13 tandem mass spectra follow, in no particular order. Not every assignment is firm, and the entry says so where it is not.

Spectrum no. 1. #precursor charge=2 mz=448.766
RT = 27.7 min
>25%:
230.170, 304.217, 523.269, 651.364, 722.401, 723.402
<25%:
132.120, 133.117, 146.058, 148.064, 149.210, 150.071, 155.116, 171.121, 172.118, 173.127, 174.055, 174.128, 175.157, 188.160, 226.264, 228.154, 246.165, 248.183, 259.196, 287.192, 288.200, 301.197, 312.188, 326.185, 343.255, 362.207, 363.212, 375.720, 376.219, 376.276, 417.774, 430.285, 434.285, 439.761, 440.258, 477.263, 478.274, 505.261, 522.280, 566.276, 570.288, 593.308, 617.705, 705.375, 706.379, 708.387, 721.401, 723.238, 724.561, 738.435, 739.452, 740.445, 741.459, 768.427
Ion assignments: no ion series assigned
Peptide matches: no confident match

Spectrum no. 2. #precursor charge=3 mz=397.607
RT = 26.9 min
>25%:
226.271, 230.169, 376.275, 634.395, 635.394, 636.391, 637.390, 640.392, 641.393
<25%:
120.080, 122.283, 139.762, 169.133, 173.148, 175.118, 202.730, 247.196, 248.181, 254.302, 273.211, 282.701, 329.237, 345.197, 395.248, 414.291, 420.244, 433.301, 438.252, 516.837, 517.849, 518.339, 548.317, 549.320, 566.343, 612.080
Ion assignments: no ion series assigned
Peptide matches: unassigned

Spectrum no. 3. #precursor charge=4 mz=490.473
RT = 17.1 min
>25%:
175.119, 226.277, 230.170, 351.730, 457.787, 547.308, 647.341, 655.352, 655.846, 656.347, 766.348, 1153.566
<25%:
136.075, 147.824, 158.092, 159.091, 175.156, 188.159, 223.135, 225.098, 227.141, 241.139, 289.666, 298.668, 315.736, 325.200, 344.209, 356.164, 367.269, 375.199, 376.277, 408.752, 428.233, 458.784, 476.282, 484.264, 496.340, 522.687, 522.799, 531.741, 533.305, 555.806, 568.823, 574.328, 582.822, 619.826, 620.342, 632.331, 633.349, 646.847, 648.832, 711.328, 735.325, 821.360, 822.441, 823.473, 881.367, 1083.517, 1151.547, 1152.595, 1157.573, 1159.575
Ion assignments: y1 175.119; y3^2+ 223.135; y8^2+ 531.741; b1 344.209; b2^2+ 241.139; b4 711.328; b4^2+ 356.164; y1-17 158.092; y3-17 428.233; y6-17 821.360; imm. Y 136.075; imm. W 159.091; cleaved tag 230.170
Peptide matches:
- [+229.1629]-NHDDWSHDYDNRR	leaning

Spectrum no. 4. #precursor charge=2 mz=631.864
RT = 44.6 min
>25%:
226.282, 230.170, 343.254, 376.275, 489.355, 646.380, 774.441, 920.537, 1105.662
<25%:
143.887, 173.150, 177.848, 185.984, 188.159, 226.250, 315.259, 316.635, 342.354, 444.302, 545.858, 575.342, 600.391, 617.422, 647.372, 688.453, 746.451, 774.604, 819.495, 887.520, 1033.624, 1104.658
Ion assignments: no ion series assigned
Peptide matches: unidentified

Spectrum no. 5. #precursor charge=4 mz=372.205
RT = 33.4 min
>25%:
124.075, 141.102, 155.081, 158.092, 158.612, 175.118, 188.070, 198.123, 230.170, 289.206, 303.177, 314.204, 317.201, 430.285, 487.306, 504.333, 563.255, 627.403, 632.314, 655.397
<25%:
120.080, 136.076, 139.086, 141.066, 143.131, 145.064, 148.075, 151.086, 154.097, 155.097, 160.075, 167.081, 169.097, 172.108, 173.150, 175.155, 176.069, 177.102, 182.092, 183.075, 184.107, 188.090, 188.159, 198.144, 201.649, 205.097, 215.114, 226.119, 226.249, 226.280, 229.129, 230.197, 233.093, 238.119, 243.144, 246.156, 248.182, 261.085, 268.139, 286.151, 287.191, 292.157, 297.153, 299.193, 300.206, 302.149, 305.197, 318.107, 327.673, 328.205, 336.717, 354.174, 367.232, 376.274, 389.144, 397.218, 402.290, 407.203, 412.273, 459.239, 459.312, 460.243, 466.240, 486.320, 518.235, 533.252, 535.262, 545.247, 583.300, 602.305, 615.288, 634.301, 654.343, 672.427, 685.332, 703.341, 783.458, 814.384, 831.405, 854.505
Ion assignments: no ion series assigned
Peptide matches: unassigned

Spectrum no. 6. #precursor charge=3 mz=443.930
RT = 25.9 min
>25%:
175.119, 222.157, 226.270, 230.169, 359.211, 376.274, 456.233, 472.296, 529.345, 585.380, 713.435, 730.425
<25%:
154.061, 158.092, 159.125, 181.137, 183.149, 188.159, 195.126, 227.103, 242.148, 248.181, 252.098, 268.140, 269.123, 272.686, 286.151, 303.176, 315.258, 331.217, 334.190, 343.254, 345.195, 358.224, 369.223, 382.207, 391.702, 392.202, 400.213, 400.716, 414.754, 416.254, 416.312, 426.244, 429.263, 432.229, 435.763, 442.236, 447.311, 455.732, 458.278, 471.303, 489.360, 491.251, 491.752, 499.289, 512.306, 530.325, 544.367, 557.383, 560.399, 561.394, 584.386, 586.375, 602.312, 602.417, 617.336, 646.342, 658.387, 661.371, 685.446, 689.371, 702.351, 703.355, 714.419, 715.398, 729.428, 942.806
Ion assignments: no ion series assigned
Peptide matches: no peptide assigned

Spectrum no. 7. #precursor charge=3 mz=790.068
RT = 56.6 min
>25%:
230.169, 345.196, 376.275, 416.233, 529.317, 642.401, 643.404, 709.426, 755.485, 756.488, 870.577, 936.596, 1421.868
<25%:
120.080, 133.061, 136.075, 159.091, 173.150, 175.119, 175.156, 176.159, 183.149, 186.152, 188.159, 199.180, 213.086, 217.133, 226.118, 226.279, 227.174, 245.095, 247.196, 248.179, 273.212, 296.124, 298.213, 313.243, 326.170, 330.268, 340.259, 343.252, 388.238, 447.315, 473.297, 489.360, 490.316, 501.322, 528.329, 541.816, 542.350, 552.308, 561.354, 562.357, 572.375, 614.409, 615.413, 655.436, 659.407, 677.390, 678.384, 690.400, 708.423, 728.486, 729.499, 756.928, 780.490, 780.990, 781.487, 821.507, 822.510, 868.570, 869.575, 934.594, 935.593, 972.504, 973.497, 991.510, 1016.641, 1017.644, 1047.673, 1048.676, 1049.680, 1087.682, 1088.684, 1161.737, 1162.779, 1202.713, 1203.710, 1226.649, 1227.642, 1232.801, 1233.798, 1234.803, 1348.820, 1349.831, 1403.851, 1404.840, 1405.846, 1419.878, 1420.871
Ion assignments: no ion series assigned
Peptide matches: none found

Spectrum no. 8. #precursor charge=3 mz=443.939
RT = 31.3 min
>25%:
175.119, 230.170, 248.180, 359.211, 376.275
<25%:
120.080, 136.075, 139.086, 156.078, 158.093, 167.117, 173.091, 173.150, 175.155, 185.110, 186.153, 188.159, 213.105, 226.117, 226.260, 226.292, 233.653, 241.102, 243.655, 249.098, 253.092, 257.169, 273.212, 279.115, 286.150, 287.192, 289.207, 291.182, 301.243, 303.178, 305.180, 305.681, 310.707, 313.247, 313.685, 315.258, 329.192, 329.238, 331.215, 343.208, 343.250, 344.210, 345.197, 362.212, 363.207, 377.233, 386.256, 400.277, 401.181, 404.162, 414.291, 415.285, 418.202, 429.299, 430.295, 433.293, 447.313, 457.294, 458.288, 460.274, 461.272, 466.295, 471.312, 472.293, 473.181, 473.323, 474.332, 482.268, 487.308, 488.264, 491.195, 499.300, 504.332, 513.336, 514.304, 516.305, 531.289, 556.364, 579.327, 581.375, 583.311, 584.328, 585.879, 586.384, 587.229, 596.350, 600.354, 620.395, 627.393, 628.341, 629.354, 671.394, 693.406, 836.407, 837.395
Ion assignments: no ion series assigned
Peptide matches: none found

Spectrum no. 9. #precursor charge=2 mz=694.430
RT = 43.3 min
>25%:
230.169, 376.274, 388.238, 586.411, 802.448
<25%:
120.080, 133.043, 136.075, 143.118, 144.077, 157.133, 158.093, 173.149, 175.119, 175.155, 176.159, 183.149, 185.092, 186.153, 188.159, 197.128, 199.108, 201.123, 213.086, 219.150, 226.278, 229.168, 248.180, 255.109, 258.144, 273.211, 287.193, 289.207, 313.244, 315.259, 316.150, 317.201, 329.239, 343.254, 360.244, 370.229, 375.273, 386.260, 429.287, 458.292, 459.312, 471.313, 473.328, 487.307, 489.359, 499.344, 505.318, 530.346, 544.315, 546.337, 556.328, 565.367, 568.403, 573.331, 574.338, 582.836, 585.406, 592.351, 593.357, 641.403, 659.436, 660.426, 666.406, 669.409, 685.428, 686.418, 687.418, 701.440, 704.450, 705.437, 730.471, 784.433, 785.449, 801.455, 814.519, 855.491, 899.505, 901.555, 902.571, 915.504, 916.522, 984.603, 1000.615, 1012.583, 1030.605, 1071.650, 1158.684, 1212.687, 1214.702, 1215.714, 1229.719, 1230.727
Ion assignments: y1 376.274; y2 505.318; y3 592.351; y6 901.555; y7 1000.615; y8 1071.650; b1 317.201; b2 388.238; b3 487.307; b8 1012.583; y3-18 574.338; b2-18 370.229; a1 289.207; a2 360.244; a3 459.312; parent-18^2+ 685.428; internal-VSE 316.150; cleaved tag 230.169
Peptide matches:
- [+229.1629]-SAVLPVSEK[+229.1629]	leaning

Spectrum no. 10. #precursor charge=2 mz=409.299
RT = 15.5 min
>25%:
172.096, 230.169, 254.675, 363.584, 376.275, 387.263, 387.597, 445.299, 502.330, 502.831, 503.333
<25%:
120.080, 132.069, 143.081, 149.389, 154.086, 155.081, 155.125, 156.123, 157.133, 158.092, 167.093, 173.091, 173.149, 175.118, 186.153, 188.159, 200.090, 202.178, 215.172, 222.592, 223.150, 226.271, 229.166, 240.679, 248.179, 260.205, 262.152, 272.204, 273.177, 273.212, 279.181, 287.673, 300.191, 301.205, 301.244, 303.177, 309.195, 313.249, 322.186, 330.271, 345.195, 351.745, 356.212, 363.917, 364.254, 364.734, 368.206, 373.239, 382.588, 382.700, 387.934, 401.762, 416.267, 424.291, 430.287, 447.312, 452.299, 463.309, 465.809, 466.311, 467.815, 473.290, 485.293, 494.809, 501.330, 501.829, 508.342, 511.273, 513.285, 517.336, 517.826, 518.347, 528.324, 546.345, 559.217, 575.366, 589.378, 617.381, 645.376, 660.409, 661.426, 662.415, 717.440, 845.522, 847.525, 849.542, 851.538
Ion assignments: no ion series assigned
Peptide matches: unknown

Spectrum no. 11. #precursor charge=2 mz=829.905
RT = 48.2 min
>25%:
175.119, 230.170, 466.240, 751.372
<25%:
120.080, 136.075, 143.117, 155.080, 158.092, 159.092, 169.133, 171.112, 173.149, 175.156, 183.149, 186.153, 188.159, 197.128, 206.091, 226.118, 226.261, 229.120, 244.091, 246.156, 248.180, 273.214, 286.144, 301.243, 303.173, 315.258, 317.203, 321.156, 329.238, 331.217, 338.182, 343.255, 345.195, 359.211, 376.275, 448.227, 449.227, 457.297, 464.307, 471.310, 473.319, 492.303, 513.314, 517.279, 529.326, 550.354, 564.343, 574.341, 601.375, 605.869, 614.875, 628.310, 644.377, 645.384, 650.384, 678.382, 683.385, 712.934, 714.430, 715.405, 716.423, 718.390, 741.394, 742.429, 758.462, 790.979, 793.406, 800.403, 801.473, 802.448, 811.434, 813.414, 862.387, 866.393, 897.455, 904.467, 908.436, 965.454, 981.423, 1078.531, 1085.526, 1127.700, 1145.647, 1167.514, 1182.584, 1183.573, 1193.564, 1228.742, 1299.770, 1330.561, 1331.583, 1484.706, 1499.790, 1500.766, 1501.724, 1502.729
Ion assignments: no ion series assigned
Peptide matches: no confident match

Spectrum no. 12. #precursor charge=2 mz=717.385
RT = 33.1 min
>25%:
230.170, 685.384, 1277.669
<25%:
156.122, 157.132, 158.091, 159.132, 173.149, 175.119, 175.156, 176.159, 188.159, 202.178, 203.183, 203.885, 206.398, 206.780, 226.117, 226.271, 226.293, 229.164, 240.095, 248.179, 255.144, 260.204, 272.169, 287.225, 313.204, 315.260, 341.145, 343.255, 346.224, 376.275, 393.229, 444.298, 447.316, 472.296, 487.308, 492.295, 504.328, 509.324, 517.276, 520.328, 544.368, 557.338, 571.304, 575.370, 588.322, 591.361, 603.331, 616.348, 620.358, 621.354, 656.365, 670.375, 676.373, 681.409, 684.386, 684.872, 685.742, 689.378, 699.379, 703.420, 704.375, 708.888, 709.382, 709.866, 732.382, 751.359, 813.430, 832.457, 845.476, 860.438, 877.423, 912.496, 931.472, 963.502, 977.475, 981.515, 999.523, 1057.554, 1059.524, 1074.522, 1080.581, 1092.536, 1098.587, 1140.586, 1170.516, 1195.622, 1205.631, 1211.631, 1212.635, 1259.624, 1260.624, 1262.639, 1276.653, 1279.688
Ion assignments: no ion series assigned
Peptide matches: unassigned

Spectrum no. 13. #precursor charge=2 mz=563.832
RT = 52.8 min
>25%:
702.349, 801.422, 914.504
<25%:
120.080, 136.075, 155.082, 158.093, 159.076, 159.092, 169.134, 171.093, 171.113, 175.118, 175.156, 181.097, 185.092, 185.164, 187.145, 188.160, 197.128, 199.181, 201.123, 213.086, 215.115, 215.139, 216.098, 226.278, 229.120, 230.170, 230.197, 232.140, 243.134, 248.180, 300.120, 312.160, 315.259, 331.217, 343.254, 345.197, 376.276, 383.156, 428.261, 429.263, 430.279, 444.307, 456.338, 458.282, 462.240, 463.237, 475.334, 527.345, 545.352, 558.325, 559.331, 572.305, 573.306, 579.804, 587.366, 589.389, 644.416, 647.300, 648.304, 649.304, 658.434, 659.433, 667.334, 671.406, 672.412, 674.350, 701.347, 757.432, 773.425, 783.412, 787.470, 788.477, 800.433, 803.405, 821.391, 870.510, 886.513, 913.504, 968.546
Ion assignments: no ion series assigned
Peptide matches: unknown

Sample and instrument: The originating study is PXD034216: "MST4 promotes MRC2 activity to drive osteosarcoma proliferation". Source species: Homo sapiens. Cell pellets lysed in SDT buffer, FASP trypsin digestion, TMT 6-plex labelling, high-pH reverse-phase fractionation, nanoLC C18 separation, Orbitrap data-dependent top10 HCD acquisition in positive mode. Conditions of this sample: strain: SaOS-2; material: osteosarcoma cells; tmt mix: MST4 overexpression and empty vector control, three replicates each. Proteolytic enzyme: trypsin. For these measurements the instrument was Orbitrap Fusion and fragmentation was done by HCD.